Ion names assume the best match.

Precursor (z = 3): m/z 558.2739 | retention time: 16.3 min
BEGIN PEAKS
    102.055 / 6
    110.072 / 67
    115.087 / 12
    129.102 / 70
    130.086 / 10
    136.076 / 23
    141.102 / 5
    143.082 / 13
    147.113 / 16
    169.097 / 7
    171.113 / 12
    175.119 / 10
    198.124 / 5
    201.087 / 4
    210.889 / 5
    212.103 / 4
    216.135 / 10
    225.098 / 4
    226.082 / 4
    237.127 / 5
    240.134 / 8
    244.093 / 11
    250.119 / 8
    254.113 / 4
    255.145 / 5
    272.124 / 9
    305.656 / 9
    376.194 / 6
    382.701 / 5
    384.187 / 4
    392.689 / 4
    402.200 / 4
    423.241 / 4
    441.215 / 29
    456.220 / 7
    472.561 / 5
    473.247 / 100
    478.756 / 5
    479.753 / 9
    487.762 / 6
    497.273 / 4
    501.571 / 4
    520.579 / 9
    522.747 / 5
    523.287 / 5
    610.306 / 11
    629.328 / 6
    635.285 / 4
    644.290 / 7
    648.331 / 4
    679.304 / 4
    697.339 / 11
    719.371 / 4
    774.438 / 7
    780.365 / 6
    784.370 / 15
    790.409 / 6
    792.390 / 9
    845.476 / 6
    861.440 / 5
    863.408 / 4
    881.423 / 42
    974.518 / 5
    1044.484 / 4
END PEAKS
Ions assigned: 473.247 [y4]; 110.072 [immonium H]; 881.423 [y8]; 441.215 [y8^2]; 136.076 [immonium Y]; 784.370 [y7]; 171.113 [b2]; 697.339 [y6]; 610.306 [y5]; 244.093 [internal-EN]; 175.119 [y1]; 216.135 [internal-SK]; 520.579 [y14^3]; 792.390 [b7]; 272.124 [internal-PSS]; 305.656 [y5^2]; 240.134 [b3-H2O]; 644.290 [y11^2]; 456.220 [y4-NH3]; 780.365 [y14^2]; 629.328 [b6]; 102.055 [immonium E]; 376.194 [y3]; 522.747 [y9^2]; 198.124 [internal-SK-H2O]; 237.127 [y4^2]; 472.561 [y12^3]; 212.103 [internal-PN]; 501.571 [y13^3]; 635.285 [y11-H2O^2]; 392.689 [y7^2]; 226.082 [internal-EN-H2O]; 402.200 [internal-GSKE]; 254.113 [internal-PSS-H2O]; 1044.484 [y9]; 497.273 [b5-H2O]; 863.408 [y8-H2O]; 225.098 [internal-SH]
Best candidate: IGSKENYPSSHPNSR [99%]
Modifications: none; Formula: C70H109N23O25; Theoretical neutral mass: 1671.7965 Da; Error: +2.0 ppm; Intensity explained: 68%; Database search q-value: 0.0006; Neutral mass: 1671.800 Da

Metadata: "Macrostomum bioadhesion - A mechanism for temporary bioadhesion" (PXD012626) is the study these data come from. Sample from Macrostomum lignano. Sample details: strain: DV1. Digestion of the proteins employed trypsin. The instrument was Q Exactive, and the fragmentation method was HCD.